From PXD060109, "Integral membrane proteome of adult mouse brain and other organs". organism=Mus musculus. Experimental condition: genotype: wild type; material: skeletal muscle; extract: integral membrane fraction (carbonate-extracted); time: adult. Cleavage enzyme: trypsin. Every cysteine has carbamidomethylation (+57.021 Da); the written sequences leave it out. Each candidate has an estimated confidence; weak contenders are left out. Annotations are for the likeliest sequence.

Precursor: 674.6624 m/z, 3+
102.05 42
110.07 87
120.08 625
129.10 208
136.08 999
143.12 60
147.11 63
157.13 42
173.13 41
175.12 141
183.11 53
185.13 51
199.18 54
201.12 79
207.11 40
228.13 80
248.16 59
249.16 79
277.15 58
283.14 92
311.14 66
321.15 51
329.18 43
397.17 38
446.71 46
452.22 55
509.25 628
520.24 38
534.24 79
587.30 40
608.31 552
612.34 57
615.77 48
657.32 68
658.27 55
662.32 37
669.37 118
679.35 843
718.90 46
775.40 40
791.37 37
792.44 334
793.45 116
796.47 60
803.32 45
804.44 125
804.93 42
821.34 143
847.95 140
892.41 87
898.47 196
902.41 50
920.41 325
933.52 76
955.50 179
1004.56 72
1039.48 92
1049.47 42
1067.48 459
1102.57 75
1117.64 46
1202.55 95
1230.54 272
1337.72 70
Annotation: y1 175.12 | y3 452.22 | y4 509.25 | y5 608.31 | y6 679.35 | y7 792.44 | y8 955.50 | y9 1102.57 | b5 658.27 | b6 821.34 | b7 920.41 | b8 1067.48 | b8²⁺ 534.24 | b9 1230.54 | b9²⁺ 615.77 | y2-NH3 321.15 | y6-NH3 662.32 | b7-H2O 902.41 | b8-H2O 1049.47 | a1 102.05 | a8 1039.48 | a9 1202.55 | int LA-CO 157.13 | int LA 185.13 | int AVG 228.13 | int YL-CO 249.16 | int YL 277.15 | int FY-CO 283.14 | int FY 311.14 | imm F 120.08 | imm Y 136.08
Proposed peptide: EEQRDYVFYLAVGNYR (0.99)
Molecular formula: C92H132N24O28; Calculated monoisotopic mass: 2020.9643 Da; Share of listed intensity explained: 74%; Cleavages seen: 10 of 15; Protein: Mitochondrial fission 1 protein (Fis1, Q9CQ92); Taxon: Mus musculus; Neutral mass: 2020.965 Da; Order not fixed by the main ion series: E1-D5, N14-Y15